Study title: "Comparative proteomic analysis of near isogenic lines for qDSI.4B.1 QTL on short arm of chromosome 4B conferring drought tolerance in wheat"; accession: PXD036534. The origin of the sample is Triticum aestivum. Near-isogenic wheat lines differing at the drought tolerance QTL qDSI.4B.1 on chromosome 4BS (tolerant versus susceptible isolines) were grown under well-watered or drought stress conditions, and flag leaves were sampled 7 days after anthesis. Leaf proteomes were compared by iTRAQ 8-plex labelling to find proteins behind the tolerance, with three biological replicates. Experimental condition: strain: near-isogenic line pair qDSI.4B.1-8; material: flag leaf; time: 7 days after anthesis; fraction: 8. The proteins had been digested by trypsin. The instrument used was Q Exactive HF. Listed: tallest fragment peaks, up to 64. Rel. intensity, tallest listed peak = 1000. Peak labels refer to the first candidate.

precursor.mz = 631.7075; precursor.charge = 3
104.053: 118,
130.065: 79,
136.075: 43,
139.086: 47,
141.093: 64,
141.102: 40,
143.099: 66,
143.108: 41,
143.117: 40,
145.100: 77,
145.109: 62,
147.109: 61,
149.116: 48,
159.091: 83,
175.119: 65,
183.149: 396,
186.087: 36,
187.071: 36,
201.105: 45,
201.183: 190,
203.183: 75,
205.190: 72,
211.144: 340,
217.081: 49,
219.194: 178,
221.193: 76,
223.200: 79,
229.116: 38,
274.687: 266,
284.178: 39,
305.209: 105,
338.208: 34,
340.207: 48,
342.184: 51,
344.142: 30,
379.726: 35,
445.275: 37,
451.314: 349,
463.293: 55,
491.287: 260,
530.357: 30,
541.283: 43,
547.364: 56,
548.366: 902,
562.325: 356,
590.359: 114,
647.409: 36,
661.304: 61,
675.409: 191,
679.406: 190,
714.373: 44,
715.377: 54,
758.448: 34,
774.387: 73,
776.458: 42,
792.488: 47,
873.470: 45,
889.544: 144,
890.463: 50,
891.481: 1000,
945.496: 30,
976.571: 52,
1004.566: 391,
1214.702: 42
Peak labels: 104.053: Imm-M, 159.091: Imm-W, 183.149: int(IP-CO), 211.144: int(IP), 217.081: int(TD), 229.116: int(DI), 274.687: y2^2, 305.209: tag ion, 340.207: y3^2, 342.184: int(PIM), 445.275: y5^2, 451.314: y1, 463.293: a1, 491.287: b1, 530.357: y2-H2O, 548.366: y2, 562.325: b2, 647.409: a3, 675.409: b3, 679.406: y3, 758.448: b4-H2O, 776.458: b4, 792.488: y4, 873.470: b5-H2O, 889.544: y5, 891.481: b5, 976.571: a6, 1004.566: b6, 1214.702: b8
Candidate: [iTRAQ8plex]-WALTDIPIMPK[iTRAQ8plex] (confident, 99%)
Formula: C75[13C]14H145N19[15N]2O21S; Monoisotopic mass: 1892.1055 Da; Mass error: -2.5 ppm; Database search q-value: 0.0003; Observed mass: 1892.101 Da